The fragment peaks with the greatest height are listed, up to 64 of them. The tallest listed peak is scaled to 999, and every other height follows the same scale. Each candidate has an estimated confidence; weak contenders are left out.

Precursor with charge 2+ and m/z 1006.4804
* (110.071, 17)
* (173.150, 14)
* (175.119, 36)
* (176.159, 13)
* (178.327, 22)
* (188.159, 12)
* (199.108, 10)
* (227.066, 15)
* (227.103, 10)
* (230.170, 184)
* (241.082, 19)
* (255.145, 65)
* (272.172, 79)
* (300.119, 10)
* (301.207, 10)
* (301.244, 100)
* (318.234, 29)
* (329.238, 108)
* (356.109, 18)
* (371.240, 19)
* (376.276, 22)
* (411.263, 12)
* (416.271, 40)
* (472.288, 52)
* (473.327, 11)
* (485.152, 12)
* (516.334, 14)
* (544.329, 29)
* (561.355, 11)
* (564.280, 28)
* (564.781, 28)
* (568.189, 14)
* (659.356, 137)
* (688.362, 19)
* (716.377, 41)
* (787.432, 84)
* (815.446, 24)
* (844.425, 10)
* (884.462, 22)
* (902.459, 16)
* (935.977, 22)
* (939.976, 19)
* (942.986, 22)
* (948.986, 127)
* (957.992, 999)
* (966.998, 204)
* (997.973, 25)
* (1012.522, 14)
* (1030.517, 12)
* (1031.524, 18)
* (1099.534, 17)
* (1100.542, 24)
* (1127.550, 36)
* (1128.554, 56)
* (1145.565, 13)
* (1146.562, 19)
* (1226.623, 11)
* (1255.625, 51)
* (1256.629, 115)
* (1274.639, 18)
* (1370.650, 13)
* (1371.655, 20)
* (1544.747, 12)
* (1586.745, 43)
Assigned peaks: [(175.119, "y1"), (230.170, "cleaved tag"), (255.145, "y2-NH3"), (272.172, "y2"), (301.244, "a1"), (329.238, "b1"), (371.240, "y3"), (416.271, "b2"), (472.288, "y4"), (516.334, "a3"), (544.329, "b3"), (659.356, "b4"), (688.362, "y6"), (716.377, "b5"), (787.432, "y7"), (815.446, "b6"), (884.462, "b7-H3PO4"), (902.459, "y8"), (997.973, "precursor-NH3 2+"), (1012.522, "b8-H3PO4"), (1030.517, "y9"), (1099.534, "y10-H3PO4"), (1127.550, "b9-H3PO4"), (1226.623, "b10-H3PO4"), (1255.625, "y12-H3PO4"), (1370.650, "y13-H3PO4"), (1371.655, "y13-H3PO4 M+1")]
Rank 1: [+229.1629]-VSQDGVS[+79.9663]QDVSETVPR, probability 99%
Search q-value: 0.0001; Precursor neutral mass: 2010.946 Da; Residues whose order the peaks leave open: S11-E12

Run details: This sample is of Mus musculus origin. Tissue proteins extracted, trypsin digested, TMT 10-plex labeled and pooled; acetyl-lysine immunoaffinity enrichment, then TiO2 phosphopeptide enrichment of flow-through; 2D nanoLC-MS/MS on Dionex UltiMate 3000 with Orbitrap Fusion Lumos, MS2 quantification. Experimental condition: strain: C57BL/6J; material: quadriceps muscle; extract: TiO2 phosphopeptide enrichment (acetyl-lysine flow-through); sex: male; mixed groups: young, aged, aged + Corylin, pooled reference. Digestion enzyme: trypsin. Spectrometer: Orbitrap Fusion Lumos.